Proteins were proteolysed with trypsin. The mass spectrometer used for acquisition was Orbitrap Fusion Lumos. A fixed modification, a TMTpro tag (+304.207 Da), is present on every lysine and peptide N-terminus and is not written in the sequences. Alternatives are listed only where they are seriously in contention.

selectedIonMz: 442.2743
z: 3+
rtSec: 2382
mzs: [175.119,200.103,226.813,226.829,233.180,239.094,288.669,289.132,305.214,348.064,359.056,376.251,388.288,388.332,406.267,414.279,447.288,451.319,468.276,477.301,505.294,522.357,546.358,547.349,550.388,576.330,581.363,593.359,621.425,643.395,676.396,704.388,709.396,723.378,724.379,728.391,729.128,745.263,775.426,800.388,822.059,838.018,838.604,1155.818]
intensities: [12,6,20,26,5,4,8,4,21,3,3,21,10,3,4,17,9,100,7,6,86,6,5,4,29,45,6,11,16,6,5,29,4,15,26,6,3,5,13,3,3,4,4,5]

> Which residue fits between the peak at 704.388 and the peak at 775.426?
Subtraction gives 71.038, which matches the residue mass of alanine (A) (71.037).

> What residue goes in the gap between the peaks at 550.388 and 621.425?
A difference of 71.037 is observed; it matches alanine (A), residue mass 71.037.

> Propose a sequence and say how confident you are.
AEAQAVK
ID confidence: 99%

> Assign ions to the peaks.
internal-AQ at 200.103; intact tag at 305.214; b1 at 376.251; y1 at 451.319; a2 at 477.301; b2 at 505.294; y2 at 550.388; b3 at 576.330; y3 at 621.425; a4 at 676.396; b4 at 704.388; b5 at 775.426